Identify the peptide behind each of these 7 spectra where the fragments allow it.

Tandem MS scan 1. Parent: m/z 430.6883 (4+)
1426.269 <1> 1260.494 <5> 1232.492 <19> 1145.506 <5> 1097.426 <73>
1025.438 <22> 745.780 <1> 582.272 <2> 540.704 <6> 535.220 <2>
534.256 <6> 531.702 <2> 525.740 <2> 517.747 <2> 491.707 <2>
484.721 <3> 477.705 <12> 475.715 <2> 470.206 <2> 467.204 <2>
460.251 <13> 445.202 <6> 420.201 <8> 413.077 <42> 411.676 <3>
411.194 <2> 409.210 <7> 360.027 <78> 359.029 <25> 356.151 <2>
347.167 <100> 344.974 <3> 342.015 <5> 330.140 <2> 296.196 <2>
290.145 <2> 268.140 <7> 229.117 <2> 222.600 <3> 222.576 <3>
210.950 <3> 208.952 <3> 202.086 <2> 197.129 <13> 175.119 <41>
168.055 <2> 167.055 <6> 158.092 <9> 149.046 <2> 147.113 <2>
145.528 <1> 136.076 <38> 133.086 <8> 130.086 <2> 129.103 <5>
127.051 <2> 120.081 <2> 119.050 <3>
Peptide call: GNDIVC(+57.02)TAIDYLGDR + a potassium ion in place of a proton (+37.956 Da) (site open)
Assignment confidence: 40%
Neutral mass: 1718.724 Da
Peak labels: 175.119 = y1+ | 290.145 = y2+ | 347.167 = y3+ | 460.251 = y4+ | 445.202 = y7++ | 1097.426 = b10+ | 1260.494 = b11+ | 158.092 = y1-NH3+ | 330.140 = y3-NH3+ | 229.117 = internal-DI | 136.076 = imm. Y

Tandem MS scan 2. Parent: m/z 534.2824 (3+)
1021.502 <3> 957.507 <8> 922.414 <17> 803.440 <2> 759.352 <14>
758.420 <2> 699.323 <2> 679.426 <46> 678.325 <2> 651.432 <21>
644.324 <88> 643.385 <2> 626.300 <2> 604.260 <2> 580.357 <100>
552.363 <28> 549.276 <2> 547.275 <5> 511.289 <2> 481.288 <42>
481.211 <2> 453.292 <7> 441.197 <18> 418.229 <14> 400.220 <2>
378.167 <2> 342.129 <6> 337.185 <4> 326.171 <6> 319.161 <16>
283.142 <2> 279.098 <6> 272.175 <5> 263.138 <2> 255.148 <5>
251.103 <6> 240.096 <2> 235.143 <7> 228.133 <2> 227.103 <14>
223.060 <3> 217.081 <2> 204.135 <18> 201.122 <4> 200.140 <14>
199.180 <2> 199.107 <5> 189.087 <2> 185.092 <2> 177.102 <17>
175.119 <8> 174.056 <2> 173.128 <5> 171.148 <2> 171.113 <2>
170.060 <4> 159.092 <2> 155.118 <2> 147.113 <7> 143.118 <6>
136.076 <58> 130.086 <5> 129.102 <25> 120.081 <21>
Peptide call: (+57.02)-RGPLVVYDPEVDGK
Assignment confidence: 70%
Neutral mass: 1599.825 Da
Peak labels: 147.113 = y1+ | 204.135 = y2+ | 319.161 = y3+ | 418.229 = y4+ | 547.275 = y5+ | 644.324 = y6+ | 759.352 = y7+ | 922.414 = y8+ | 481.288 = b4+ | 580.357 = b5+ | 679.426 = b6+ | 957.507 = b8+ | 129.102 = y1-H2O+ | 130.086 = y1-NH3+ | 400.220 = y4-H2O+ | 453.292 = a4+ | 552.363 = a5+ | 651.432 = a6+ | 199.107 = internal-PE-CO | 227.103 = internal-PE | 235.143 = internal-VY-CO | 251.103 = internal-YD-CO | 263.138 = internal-VY | 279.098 = internal-YD | 326.171 = internal-PEV | 342.129 = internal-DPE | 378.167 = internal-VYD | 441.197 = internal-DPEV | 136.076 = imm. Y

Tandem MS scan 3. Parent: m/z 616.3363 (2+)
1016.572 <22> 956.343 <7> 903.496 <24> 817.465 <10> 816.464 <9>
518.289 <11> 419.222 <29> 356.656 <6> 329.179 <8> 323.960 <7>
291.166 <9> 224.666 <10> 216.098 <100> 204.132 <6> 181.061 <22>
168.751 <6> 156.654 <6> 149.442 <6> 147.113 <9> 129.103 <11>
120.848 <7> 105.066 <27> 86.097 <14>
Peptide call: SQLSGQIVGASGK
Assignment confidence: 99%
Organism: Verticillium dahliae | Neutral mass: 1230.658 Da
Peak labels: 147.113 = y1+ | 204.132 = y2+ | 291.166 = y3+ | 419.222 = y5+ | 518.289 = y6+ | 816.464 = y9+ | 903.496 = y10+ | 1016.572 = y11+ | 216.098 = b2+ | 329.179 = b3+ | 129.103 = y1-H2O+ | 86.097 = imm. L/I

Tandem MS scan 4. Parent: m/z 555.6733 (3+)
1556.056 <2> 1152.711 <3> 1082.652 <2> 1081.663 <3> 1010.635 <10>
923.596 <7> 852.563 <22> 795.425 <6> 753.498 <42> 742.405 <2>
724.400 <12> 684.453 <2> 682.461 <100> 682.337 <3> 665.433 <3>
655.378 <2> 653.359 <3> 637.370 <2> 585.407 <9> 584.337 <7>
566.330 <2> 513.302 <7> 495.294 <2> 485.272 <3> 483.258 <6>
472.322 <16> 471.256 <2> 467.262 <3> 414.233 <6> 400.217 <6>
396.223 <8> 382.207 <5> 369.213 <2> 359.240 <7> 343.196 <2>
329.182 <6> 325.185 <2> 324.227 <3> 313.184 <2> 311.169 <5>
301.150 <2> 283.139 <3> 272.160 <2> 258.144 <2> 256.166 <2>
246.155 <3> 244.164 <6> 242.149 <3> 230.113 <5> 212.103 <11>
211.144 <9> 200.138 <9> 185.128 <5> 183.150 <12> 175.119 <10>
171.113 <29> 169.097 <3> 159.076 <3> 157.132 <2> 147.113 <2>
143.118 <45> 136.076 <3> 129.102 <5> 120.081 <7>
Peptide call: AVASALAASAVAPLLLAR
Assignment confidence: 99%
Neutral mass: 1663.998 Da
Peak labels: 175.119 = y1+ | 246.155 = y2+ | 359.240 = y3+ | 472.322 = y4+ | 585.407 = y5+ | 682.461 = y6+ | 753.498 = y7+ | 852.563 = y8+ | 923.596 = y9+ | 1010.635 = y10+ | 1081.663 = y11+ | 1152.711 = y12+ | 171.113 = b2+ | 242.149 = b3+ | 329.182 = b4+ | 400.217 = b5+ | 513.302 = b6+ | 584.337 = b7+ | 655.378 = b8+ | 742.405 = b9+ | 665.433 = y6-NH3+ | 311.169 = b4-H2O+ | 382.207 = b5-H2O+ | 495.294 = b6-H2O+ | 566.330 = b7-H2O+ | 637.370 = b8-H2O+ | 724.400 = b9-H2O+ | 795.425 = b10-H2O+ | 143.118 = a2+ | 157.132 = internal-AL-CO | 159.076 = internal-AS | 169.097 = internal-AP | 183.150 = internal-PL-CO | 185.128 = internal-AL | 211.144 = internal-PL | 212.103 = internal-ASA-H2O | 230.113 = internal-ASA | 256.166 = internal-ALA | 258.144 = internal-VAS | 272.160 = internal-SAL | 301.150 = internal-AASA | 324.227 = internal-PLL | 343.196 = internal-ASAL

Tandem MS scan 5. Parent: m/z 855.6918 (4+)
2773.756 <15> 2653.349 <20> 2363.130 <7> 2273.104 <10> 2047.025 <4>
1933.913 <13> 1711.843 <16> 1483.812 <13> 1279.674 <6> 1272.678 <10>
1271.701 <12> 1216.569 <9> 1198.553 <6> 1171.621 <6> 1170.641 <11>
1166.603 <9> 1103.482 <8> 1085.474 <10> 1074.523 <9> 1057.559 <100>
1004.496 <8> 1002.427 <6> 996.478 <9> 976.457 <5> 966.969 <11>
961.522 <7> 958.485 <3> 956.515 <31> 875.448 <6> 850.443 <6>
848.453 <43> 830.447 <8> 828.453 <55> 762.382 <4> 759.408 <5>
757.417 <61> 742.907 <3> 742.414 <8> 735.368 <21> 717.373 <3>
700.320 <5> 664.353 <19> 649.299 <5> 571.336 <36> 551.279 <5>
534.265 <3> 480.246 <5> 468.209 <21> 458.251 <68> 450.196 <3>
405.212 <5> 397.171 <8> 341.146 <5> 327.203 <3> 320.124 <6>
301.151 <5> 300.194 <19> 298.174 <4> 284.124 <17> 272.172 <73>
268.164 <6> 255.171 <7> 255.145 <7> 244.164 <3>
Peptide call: SVIPSPDAPVALPTKEEDSSQTITQAWLWPR
Assignment confidence: 90%
Organism: Verticillium dahliae | Neutral mass: 3418.738 Da
Peak labels: 272.172 = y2+ | 458.251 = y3+ | 571.336 = y4+ | 757.417 = y5+ | 828.453 = y6+ | 956.515 = y7+ | 1057.559 = y8+ | 1170.641 = y9+ | 1271.701 = y10+ | 2273.104 = y19+ | 2653.349 = y23+ | 300.194 = b3+ | 255.145 = y2-NH3+ | 958.485 = b19-H2O++ | 268.164 = internal-APV | 284.124 = internal-PDA | 301.151 = internal-TQA | 327.203 = internal-PTK | 397.171 = internal-PSPD | 468.209 = internal-PSPDA | 480.246 = internal-PDAPV | 551.279 = internal-PDAPVA | 700.320 = internal-PTKEED

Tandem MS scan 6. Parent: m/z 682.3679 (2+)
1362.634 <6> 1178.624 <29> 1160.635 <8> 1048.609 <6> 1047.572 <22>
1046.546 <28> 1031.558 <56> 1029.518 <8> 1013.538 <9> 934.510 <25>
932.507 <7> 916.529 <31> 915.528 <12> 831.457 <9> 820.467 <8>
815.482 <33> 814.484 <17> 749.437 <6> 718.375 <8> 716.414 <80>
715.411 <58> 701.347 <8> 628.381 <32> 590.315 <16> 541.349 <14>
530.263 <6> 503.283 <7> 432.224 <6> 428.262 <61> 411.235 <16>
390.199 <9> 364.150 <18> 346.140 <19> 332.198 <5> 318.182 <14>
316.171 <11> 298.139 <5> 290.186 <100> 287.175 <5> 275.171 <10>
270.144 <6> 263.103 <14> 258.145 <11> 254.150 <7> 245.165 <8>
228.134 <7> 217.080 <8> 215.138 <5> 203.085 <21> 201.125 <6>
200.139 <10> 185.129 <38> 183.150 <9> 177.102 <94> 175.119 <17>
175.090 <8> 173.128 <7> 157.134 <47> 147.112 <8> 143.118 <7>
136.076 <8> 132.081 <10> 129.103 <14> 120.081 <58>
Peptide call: (+57.02)-FLNTLQSLDQK
Assignment confidence: 35%
Neutral mass: 1362.721 Da
Peak labels: 147.112 = y1+ | 275.171 = y2+ | 390.199 = y3+ | 503.283 = y4+ | 590.315 = y5+ | 718.375 = y6+ | 831.457 = y7+ | 932.507 = y8+ | 1046.546 = y9+ | 318.182 = b2+ | 432.224 = b3+ | 129.103 = y1-H2O+ | 258.145 = y2-NH3+ | 701.347 = y6-NH3+ | 1029.518 = y9-NH3+ | 177.102 = a1+ | 290.186 = a2+ | 120.081 = imm. F

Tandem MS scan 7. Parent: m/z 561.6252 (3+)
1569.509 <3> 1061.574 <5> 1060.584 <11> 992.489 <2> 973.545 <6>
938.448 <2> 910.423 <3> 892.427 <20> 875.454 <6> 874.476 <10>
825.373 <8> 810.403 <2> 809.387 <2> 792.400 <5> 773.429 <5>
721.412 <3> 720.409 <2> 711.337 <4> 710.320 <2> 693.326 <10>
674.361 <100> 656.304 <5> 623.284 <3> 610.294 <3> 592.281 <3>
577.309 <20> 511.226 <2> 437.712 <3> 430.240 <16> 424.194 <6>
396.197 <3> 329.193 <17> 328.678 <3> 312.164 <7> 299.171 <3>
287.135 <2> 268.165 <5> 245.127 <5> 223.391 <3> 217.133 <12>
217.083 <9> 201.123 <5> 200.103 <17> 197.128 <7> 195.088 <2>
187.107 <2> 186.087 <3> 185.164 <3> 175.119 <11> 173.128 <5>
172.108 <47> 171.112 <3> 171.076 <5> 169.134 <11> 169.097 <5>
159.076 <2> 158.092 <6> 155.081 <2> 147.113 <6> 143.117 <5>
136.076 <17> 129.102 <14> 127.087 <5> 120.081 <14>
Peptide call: (+57.02)-AASAAGHSVTVPFTPGR
Assignment confidence: 75%
Neutral mass: 1681.854 Da
Peak labels: 175.119 = y1+ | 329.193 = y3+ | 430.240 = y4+ | 577.309 = y5+ | 674.361 = y6+ | 773.429 = y7+ | 874.476 = y8+ | 973.545 = y9+ | 1060.584 = y10+ | 200.103 = b2+ | 287.135 = b3+ | 623.284 = b7+ | 710.320 = b8+ | 809.387 = b9+ | 158.092 = y1-NH3+ | 312.164 = y3-NH3+ | 328.678 = y6-H2O++ | 396.197 = b9-H2O++ | 892.427 = b10-H2O+ | 172.108 = a2+ | 127.087 = internal-PG-CO | 155.081 = internal-PG | 159.076 = internal-AS | 169.097 = internal-SV-H2O | 169.134 = internal-VP-CO | 173.128 = internal-VT-CO | 187.107 = internal-SV | 195.088 = internal-GH | 197.128 = internal-VP | 201.123 = internal-VT | 217.133 = internal-PF-CO | 245.127 = internal-PF | 120.081 = imm. F

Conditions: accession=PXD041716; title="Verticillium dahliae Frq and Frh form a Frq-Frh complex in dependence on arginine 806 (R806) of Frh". The biological material was derived from Verticillium dahliae JR2. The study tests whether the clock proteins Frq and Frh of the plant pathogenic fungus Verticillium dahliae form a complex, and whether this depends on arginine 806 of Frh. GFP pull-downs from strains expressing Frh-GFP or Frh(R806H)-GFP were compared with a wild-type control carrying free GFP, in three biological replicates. The digest was prepared with trypsin. For these measurements the instrument was Q Exactive HF. Fragments with a clear isotope pattern were recalculated as singly charged ions.